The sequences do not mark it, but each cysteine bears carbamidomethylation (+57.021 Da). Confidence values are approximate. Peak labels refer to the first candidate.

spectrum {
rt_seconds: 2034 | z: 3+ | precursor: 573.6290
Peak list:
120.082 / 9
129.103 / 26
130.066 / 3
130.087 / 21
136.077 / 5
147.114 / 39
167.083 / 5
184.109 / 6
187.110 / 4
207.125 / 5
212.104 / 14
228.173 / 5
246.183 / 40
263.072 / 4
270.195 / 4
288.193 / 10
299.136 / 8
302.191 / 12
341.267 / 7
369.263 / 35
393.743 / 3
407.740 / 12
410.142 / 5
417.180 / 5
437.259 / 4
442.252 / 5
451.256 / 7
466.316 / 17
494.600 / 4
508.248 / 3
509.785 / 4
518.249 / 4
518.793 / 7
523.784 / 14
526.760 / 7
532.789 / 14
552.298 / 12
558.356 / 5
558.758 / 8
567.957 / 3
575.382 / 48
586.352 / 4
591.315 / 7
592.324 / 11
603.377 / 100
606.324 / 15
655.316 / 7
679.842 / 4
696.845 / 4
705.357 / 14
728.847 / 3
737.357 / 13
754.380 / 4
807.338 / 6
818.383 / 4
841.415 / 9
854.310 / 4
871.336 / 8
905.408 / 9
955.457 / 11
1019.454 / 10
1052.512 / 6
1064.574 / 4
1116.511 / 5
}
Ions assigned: 147.11 -> y1 | 246.18 -> y2 | 508.25 -> y4 | 655.32 -> y5 | 818.38 -> y6 | 905.41 -> y7 | 1019.45 -> y8 | 1116.51 -> y9 | 558.76 -> y9^2+ | 270.20 -> b2 | 369.26 -> b3 | 466.32 -> b4 | 603.38 -> b5 | 302.19 -> b5^2+ | 407.74 -> b7^2+ | 451.26 -> b8^2+ | 1064.57 -> b9 | 532.79 -> b9^2+ | 606.32 -> b10^2+ | 679.84 -> b11^2+ | 737.36 -> b12^2+ | 129.10 -> y1-H2O | 130.09 -> y1-NH3 | 228.17 -> y2-H2O | 591.32 -> y5-CH4SO | 754.38 -> y6-CH4SO | 841.42 -> y7-CH4SO | 955.46 -> y8-CH4SO | 1052.51 -> y9-CH4SO | 526.76 -> y9-CH4SO^2+ | 586.35 -> b5-NH3 | 442.25 -> b8-H2O^2+ | 523.78 -> b9-H2O^2+ | 728.85 -> b12-NH3^2+ | 341.27 -> a3 | 575.38 -> a5 | 552.30 -> precursor-CH4SO^3+ | 567.96 -> precursor-NH3^3+ | 184.11 -> int PN-CO | 212.10 -> int PN | 263.07 -> int M(+15.99)D | 299.14 -> int PNS | 410.14 -> int FM(+15.99)D | 120.08 -> imm F | 136.08 -> imm Y
Proposed peptides: {"RLVPHPNSYFM(+15.99)DVK": "near certain, 99%"}
Calculated mass: 1717.8610 Da; Precursor mass error: +2.4 ppm; Cleavages seen: 12 of 13; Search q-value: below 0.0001; Neutral mass: 1717.865 Da; Residues the ladder does not order: R1-L2

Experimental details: The sample is from Trichoplusia ni. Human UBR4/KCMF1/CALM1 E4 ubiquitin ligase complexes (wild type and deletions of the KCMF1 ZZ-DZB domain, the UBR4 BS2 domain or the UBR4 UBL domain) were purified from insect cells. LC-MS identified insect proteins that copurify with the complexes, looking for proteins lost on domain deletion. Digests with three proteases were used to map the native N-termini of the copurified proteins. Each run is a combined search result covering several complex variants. The sample: strain: High Five cells; material: purified recombinant human UBR4/KCMF1/CALM1 complex with copurified insect proteins; extract: HisTrap affinity and size-exclusion purification. Protease for the digest: trypsin. The fragmentation method was HCD, and the measurements were made on Orbitrap Exploris 480.